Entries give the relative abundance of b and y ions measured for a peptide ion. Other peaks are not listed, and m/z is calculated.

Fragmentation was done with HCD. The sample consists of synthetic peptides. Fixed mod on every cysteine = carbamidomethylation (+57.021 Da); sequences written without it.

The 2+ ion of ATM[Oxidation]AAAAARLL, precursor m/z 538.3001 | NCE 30
132.102 55 y1
173.092 18 b2
245.186 5 y2
320.127 25 b3
391.165 25 b4
401.287 7 y3
416.211 7 b9 2+
452.258 20 y9 2+
462.202 13 b5
472.324 19 y4
472.753 10 b10 2+
502.781 10 y10 2+
533.239 3 b6
543.361 41 y5
604.276 5 b7
614.398 82 y6
685.436 100 y7
756.473 71 y8
903.508 14 y9
944.498 22 b10

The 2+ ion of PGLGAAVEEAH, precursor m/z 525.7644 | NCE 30
155.081 100 b2
156.077 72 y1
227.114 31 y2
268.166 49 b3
325.187 20 b4
356.156 16 y3
396.224 25 b5
467.261 22 b6
485.199 25 y4
566.330 12 b7
584.267 26 y5
655.305 47 y6
695.372 5 b8
726.342 30 y7
783.363 84 y8
824.415 10 b9
895.452 10 b10
896.447 36 y9
953.469 56 y10

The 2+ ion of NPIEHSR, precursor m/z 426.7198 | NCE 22
175.119 3 y1
212.103 10 b2
262.151 6 y2
321.172 21 y5 2+
325.187 19 b3
369.698 100 y6 2+
399.210 22 y3
454.230 6 b4
528.253 57 y4
591.289 2 b5
641.337 29 y5
738.389 5 y6